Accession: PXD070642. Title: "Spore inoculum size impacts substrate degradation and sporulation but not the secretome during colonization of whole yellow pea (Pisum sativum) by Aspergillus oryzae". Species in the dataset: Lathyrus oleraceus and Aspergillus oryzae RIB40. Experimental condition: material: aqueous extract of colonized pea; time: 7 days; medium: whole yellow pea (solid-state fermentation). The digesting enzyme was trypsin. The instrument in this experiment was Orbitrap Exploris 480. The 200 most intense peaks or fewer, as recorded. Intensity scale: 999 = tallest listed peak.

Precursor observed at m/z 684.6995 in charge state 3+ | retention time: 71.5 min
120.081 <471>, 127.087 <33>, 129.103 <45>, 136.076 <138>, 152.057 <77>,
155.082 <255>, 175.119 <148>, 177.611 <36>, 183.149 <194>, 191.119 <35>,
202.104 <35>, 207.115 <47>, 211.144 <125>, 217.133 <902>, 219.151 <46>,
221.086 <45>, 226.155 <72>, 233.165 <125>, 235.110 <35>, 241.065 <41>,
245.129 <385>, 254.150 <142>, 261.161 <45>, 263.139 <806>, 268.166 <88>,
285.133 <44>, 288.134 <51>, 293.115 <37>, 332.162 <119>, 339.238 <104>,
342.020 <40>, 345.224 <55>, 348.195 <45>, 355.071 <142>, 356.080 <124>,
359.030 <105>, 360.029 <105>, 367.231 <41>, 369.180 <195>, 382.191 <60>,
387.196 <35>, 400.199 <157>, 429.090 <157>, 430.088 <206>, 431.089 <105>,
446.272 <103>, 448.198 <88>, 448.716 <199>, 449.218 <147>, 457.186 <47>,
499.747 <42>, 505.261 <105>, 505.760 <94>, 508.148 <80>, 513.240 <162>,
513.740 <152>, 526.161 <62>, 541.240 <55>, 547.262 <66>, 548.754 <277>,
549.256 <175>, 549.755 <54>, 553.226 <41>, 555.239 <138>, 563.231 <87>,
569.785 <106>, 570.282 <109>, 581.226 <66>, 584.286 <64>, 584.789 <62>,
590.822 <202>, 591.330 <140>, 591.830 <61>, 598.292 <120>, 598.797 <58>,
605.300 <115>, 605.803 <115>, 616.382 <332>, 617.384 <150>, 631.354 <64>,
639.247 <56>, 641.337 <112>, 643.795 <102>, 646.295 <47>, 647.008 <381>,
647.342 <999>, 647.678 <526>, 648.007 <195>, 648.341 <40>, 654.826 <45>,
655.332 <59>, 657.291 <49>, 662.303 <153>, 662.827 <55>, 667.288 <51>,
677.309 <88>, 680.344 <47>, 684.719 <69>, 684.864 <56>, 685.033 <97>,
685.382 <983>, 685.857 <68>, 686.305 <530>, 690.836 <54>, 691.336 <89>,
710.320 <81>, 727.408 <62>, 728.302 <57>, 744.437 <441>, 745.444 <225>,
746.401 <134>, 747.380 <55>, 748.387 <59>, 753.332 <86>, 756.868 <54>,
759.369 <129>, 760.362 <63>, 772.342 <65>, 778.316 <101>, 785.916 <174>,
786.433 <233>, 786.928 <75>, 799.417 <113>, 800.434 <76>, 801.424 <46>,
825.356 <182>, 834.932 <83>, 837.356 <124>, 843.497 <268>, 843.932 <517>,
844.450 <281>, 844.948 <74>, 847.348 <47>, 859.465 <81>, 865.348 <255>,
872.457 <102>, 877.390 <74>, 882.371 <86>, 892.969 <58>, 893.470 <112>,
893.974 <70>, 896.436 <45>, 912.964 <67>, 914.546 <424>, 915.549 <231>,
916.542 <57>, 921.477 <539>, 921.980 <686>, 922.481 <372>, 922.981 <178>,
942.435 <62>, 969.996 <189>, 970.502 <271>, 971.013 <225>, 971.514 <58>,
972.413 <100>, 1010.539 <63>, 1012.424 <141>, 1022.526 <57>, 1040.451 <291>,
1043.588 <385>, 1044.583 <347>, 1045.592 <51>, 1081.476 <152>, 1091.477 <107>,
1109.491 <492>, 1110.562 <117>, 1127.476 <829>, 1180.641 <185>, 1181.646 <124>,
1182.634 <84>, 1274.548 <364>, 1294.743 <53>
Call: LPGVDGGYLHEAVQGITGLR (0.99)
Theoretical neutral mass: 2051.0800 Da; Mass error: -1.6 ppm; Protein: DNA, SC011 (AO090011000198, Q2U128); Position in protein: 288-307; Residues whose order the peaks leave open: G6-Y8, G18-L19
Matched peaks:
- imm(Y), 136.076
- y1+, 175.119
- a2+, 183.149
- b2+, 211.144
- int PGV, 254.150
- b3+, 268.166
- a4+, 339.238
- y3+, 345.224
- b4+, 367.231
- int PGVD, 369.180
- y4+, 446.272
- b10++, 505.261
- b10++ iso1, 505.760
- b11++, 569.785
- b11++ iso1, 570.282
- y11++, 590.822
- b12++, 605.300
- b12++ iso1, 605.803
- y6+, 616.382
- y6+ iso1, 617.384
- y19+++, 647.008
- b13++, 654.826
- b13++ iso1, 655.332
- y7-NH3+, 727.408
- y7+, 744.437
- y7+ iso1, 745.444
- b15++, 747.380
- b8+, 759.369
- y15++, 785.916
- y16-NH3++, 834.932
- y8+, 843.497
- b9+, 872.457
- y17++, 892.969
- y17++ iso1, 893.470
- y17++ iso2, 893.974
- y18-NH3++, 912.964
- y9+, 914.546
- y9+ iso1, 915.549
- y18++, 921.477
- y18++ iso1, 921.980
- y18++ iso2, 922.481
- y18++ iso3, 922.981
- y19++, 969.996
- y19++ iso1, 970.502
- y10+, 1043.588
- y10+ iso1, 1044.583
- y10+ iso2, 1045.592
- y11+, 1180.641
- y11+ iso1, 1181.646